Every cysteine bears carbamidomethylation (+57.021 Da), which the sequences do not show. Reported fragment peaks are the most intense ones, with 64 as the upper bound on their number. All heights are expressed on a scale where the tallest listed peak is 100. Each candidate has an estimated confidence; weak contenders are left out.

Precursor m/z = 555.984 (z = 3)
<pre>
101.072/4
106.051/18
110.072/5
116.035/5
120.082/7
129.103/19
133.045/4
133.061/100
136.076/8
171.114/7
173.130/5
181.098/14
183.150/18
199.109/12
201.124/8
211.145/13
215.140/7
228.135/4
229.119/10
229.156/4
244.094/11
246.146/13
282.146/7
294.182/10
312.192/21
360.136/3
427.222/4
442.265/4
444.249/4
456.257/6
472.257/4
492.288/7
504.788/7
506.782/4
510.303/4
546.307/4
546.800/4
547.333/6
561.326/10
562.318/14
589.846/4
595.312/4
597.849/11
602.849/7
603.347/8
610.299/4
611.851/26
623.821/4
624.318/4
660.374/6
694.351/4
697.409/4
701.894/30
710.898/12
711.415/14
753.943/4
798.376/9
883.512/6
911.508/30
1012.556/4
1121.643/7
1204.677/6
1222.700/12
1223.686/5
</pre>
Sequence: DQVKRNAVPITPTLN, very high, 99%
Modified residues: none
Intensity explained: 67%
Backbone bonds with an ion: 8 of 14
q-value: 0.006
Protein match: Alpha-S2-casein (CSN1S2, P02663)
Residues: 125-139
Protein's organism: Bos taurus
Observed mass: 1664.930 Da
Cleavage: one end was not made by the enzyme
Fragment ions: 133.061 y1+, 911.508 b8+, 701.894 b13-H2O++, 611.851 b11++, 312.192 internal-PIT, 183.150 internal-PI-CO, 181.098 internal-TP-H2O, 246.146 y2+, 211.145 internal-PI, 199.109 internal-TP, 1222.700 b11+, 710.898 b13++, 244.094 b2+, 294.182 internal-PIT-H2O, 229.119 y2-NH3+, 561.326 b10++, 603.347 b11-H2O++ iso1, 602.849 b11-H2O++, 504.788 b9++, 171.114 internal-AV, 1121.643 b10+, 215.140 internal-IT, 883.512 a8+, 1204.677 b11-H2O+, 660.374 b12++, 456.257 b8++, 116.035 y1-NH3+, 427.222 y4-NH3+, 228.135 y2-H2O+, 101.072 Imm-Q, 444.249 y4+

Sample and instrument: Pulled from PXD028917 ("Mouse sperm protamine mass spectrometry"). The sample material stems from Mus musculus. The sample: material: sperm; extract: acid-extracted protein, gel band of protamine 1 and 2. The proteins had been digested by chymotrypsin. Measured on Q Exactive.